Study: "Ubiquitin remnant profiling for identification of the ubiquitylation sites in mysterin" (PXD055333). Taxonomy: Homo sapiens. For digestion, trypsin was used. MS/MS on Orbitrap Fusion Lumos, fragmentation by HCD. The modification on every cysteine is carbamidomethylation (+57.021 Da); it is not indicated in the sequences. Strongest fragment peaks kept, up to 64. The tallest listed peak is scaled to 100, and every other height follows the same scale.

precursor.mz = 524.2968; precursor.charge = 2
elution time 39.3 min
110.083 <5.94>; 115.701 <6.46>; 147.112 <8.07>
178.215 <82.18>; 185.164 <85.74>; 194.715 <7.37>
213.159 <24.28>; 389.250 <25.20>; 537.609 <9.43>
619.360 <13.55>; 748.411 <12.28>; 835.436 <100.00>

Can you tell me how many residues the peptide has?
Length: 8 residues.

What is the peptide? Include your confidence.
1) LVSEMVK[GG]K, probability 0.95

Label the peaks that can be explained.
147.112 → y1+
389.250 → y2+
619.360 → y4+
748.411 → y5+
835.436 → y6+
213.159 → b2+
185.164 → a2+